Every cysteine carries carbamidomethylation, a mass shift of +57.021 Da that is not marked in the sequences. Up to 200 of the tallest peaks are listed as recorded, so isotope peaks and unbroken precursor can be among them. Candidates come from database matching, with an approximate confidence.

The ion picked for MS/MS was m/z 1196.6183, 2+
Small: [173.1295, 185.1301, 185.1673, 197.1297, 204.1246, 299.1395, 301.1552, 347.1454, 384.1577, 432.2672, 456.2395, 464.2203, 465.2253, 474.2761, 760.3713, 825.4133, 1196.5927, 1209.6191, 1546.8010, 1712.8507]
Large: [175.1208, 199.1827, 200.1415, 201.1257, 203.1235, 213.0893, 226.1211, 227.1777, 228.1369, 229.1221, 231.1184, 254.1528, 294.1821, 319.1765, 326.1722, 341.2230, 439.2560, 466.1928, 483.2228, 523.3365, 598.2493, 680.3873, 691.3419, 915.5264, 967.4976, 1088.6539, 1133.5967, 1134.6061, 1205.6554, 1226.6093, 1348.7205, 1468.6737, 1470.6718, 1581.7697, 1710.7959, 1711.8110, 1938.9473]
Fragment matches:
y1 175.1208
y3 319.1765
y4 432.2672
y6 680.3873
y8 967.4976
y12 1468.6737
y13 1581.7697
y14 1710.7959
y16 1938.9473
b2 227.1777
b3 341.2230
b14 1712.8507
y3-H2O 301.1552
a2 199.1827
y14 M+1 1711.8110
Shortlist:
  ILNIN(deam)LEIENEEWTTFLGSR (80%)
  ILNINLEIENEEWTTFLGSR selected as M+1 (20%)
The 1 Da shift has two readings: isotope or deamidation.

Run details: The sample is from Borreliella burgdorferi. Sample details: strain: B31; time: stationary phase; method: Q Exactive.